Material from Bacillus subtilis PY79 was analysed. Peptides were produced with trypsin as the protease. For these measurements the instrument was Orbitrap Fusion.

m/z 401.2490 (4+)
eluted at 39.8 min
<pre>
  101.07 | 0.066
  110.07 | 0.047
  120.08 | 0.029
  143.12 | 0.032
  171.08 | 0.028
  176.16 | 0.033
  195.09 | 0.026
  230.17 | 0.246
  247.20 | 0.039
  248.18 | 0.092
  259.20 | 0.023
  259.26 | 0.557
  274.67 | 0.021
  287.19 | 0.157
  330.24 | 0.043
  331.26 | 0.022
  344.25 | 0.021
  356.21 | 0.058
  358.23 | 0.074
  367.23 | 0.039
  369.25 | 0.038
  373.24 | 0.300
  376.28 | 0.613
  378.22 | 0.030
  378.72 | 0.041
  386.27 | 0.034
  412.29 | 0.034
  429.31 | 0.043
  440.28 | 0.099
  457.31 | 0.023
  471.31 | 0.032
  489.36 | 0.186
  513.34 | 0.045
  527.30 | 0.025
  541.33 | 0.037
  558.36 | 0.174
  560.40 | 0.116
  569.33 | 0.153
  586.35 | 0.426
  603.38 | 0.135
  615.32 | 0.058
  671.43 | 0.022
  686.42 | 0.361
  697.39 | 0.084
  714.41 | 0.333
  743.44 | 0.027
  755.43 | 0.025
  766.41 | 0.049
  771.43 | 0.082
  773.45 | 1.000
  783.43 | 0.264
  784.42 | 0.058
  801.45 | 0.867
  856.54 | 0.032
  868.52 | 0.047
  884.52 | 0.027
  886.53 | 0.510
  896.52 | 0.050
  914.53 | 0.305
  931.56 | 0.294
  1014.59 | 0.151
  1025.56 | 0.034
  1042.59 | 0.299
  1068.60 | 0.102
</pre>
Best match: (+229.16)-RAEQSLQALK(+229.16)
Confidence in the match: 99%
Alternative assignments: none
Modifications: a TMT 6/10/11-plex tag on the N-terminus and a TMT 6/10/11-plex tag on K10
Mass error: +0.2 ppm
Bonds covered: 9 of 9
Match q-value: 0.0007
Neutral mass: 1600.967 Da
Order not shown by the fragments: none
Annotated peaks:
<pre>
  101.07 | 0.066 "Q immonium"
  110.07 | 0.047 "n/a"
  120.08 | 0.029 "n/a"
  143.12 | 0.032 "n/a"
  171.08 | 0.028 "n/a"
  176.16 | 0.033 "n/a"
  195.09 | 0.026 "n/a"
  230.17 | 0.246 "tag ion"
  247.20 | 0.039 "n/a"
  248.18 | 0.092 "n/a"
  259.20 | 0.023 "n/a"
  259.26 | 0.557 "n/a"
  274.67 | 0.021 "n/a"
  287.19 | 0.157 "n/a"
  330.24 | 0.043 "n/a"
  331.26 | 0.022 "n/a"
  344.25 | 0.021 "n/a"
  356.21 | 0.058 "n/a"
  358.23 | 0.074 "n/a"
  367.23 | 0.039 "n/a"
  369.25 | 0.038 "n/a"
  373.24 | 0.300 "n/a"
  376.28 | 0.613 "y1+"
  378.22 | 0.030 "n/a"
  378.72 | 0.041 "n/a"
  386.27 | 0.034 "b1+"
  412.29 | 0.034 "n/a"
  429.31 | 0.043 "a2+"
  440.28 | 0.099 "b2-NH3+"
  457.31 | 0.023 "b2+"
  471.31 | 0.032 "n/a"
  489.36 | 0.186 "y2+"
  513.34 | 0.045 "n/a"
  527.30 | 0.025 "n/a"
  541.33 | 0.037 "n/a"
  558.36 | 0.174 "a3+"
  560.40 | 0.116 "y3+"
  569.33 | 0.153 "b3-NH3+"
  586.35 | 0.426 "b3+"
  603.38 | 0.135 "n/a"
  615.32 | 0.058 "n/a"
  671.43 | 0.022 "y4-NH3+"
  686.42 | 0.361 "a4+"
  697.39 | 0.084 "b4-NH3+"
  714.41 | 0.333 "b4+"
  743.44 | 0.027 "n/a"
  755.43 | 0.025 "n/a"
  766.41 | 0.049 "n/a"
  771.43 | 0.082 "n/a"
  773.45 | 1.000 "a5+"
  783.43 | 0.264 "b5-H2O+"
  784.42 | 0.058 "b5-NH3+"
  801.45 | 0.867 "b5+"
  856.54 | 0.032 "n/a"
  868.52 | 0.047 "n/a"
  884.52 | 0.027 "n/a"
  886.53 | 0.510 "a6+"
  896.52 | 0.050 "b6-H2O+"
  914.53 | 0.305 "b6+"
  931.56 | 0.294 "n/a"
  1014.59 | 0.151 "a7+"
  1025.56 | 0.034 "b7-NH3+"
  1042.59 | 0.299 "b7+"
  1068.60 | 0.102 "n/a"
</pre>